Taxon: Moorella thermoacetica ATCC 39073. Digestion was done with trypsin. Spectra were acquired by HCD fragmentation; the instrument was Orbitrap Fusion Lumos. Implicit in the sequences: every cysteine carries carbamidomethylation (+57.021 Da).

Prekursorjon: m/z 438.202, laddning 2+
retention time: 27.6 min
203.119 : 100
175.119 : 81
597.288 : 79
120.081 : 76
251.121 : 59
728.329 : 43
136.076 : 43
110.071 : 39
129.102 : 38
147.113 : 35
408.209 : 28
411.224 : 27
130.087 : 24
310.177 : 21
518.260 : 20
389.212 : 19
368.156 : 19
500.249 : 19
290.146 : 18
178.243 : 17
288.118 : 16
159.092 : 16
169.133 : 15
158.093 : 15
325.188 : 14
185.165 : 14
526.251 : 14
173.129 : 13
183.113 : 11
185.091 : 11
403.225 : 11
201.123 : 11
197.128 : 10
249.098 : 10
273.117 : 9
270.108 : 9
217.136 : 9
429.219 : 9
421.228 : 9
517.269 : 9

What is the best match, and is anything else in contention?
FMAN(deam)TYK
Assignment confidence: 0.99
Close rivals: none

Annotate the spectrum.
120.081  Imm-F
129.102  y1-H2O
130.087  y1-NH3
136.076  Imm-Y
147.113  y1
251.121  a2
270.108  int. AN(deam)T-H2O
288.118  int. AN(deam)T
290.146  y5-H2O^2
310.177  y2
411.224  y3
526.251  y4
597.288  y5
728.329  y6